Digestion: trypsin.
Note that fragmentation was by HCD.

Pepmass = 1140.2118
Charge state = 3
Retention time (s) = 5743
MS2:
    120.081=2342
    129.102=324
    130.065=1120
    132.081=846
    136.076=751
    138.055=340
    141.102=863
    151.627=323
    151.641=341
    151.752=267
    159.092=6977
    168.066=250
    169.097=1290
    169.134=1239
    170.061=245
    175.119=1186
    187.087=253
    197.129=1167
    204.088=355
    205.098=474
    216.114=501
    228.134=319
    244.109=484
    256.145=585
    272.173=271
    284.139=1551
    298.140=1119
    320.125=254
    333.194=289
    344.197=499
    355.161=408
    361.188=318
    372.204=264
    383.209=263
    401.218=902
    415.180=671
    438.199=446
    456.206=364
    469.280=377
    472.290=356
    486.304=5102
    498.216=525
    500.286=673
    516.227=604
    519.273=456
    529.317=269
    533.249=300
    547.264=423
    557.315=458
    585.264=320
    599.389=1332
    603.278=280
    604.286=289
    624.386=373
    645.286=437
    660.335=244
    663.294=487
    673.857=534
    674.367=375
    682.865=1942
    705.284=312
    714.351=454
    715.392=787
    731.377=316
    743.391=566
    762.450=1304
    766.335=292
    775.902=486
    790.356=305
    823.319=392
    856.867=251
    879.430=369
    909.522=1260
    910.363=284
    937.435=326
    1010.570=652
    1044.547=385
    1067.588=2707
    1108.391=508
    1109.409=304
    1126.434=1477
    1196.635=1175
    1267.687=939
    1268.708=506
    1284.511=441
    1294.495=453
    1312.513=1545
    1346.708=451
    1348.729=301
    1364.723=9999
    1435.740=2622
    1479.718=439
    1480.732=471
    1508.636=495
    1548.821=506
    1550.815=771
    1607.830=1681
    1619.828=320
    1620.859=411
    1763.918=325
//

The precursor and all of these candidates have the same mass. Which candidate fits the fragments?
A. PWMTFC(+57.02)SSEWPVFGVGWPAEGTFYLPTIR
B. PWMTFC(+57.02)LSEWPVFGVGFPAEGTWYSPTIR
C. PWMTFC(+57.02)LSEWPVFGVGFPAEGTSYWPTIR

A, which is PWMTFC(+57.02)SSEWPVFGVGWPAEGTFYLPTIR.

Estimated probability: 99%
Fragment assignments: 120.081 (imm(F)), 136.076 (imm(Y)), 141.102 (int. PA-CO), 159.092 (imm(W)), 169.097 (int. PA), 169.134 (int. PV-CO), 175.119 (y1), 197.129 (int. PV), 205.098 (int. FG), 216.114 (int. GW-CO), 244.109 (int. GW), 256.145 (a2), 284.139 (b2), 298.140 (int. PAE), 344.197 (int. PVF), 355.161 (int. PAEG), 361.188 (int. FGVG), 383.209 (int. WPV), 401.218 (int. PVFG), 415.180 (b3), 456.206 (int. PAEGT), 469.280 (y4-NH3), 486.304 (y4), 498.216 (b4-H2O), 500.286 (int. PVFGV), 516.227 (b4), 599.389 (y5), 603.278 (int. PAEGTF), 645.286 (b5-H2O), 663.294 (b5), 673.857 (y12-H2O++), 682.865 (y12++), 762.450 (y6), 775.902 (y13++), 823.319 (b6), 909.522 (y7), 910.363 (b7), 1010.570 (y8), 1067.588 (y9), 1126.434 (b9), 1196.635 (y10), 1284.511 (a10), 1294.495 (b10-H2O), 1312.513 (b10), 1346.708 (y12-H2O), 1364.723 (y12), 1508.636 (b12), 1550.815 (y13), 1607.830 (y14), 1763.918 (y16)